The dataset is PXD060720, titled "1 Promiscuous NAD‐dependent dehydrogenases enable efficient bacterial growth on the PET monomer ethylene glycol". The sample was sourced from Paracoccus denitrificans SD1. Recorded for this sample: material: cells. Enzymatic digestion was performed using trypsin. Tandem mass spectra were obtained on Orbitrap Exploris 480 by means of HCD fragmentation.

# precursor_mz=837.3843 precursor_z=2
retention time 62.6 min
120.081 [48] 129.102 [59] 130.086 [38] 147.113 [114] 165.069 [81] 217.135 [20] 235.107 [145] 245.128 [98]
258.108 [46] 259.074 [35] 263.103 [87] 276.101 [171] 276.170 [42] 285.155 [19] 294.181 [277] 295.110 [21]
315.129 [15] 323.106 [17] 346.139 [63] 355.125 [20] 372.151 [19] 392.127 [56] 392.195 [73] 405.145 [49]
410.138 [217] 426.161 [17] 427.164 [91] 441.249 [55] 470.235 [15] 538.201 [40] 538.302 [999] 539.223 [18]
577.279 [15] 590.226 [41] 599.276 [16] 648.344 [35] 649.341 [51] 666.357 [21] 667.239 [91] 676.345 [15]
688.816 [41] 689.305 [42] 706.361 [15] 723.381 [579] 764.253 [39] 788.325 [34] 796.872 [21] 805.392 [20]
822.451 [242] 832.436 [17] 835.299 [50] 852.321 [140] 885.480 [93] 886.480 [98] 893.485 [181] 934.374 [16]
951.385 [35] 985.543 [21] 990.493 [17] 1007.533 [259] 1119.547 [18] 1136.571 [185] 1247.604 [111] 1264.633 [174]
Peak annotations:
ion	m/z
imm F	120.081
y1-H2O	129.102
y1-NH3	130.086
y1	147.113
internal PF-CO	217.135
a2	235.107
internal PF	245.128
internal QE	258.108
b2	263.103
internal M[+15.9949]Q	276.101
y2-H2O	276.170
internal NAV	285.155
y2	294.181
internal FM[+15.9949]	295.110
internal ENA	315.129
b3-CH4SO	346.139
internal QEN	372.151
b3-H2O	392.127
internal PFF	392.195
internal M[+15.9949]QE	405.145
b3	410.138
y3	441.249
b4	538.201
y4	538.302
y5-NH3	649.341
y5	666.357
b5	667.239
y6-NH3	706.361
y6	723.381
b6-NH3	764.253
b7-CH4SO	788.325
y7	822.451
b7-NH3	835.299
b7	852.321
y8	893.485
b8	951.385
y9	1007.533
y10-NH3	1119.547
y10	1136.571
y11-NH3	1247.604
y11	1264.633
Plausible peptides: {"DFM[+15.9949]QENAVGQPFFK": 0.99}
Chemical formula: C76H108N18O23S | Theoretical neutral mass: 1672.7555 Da | From protein: Ketol-acid reductoisomerase (NADP(+)) (ilvC, A1B2W3) | Position in protein: 291-304 | Measured neutral mass: 1672.754 Da | Order taken from the database: D1-F2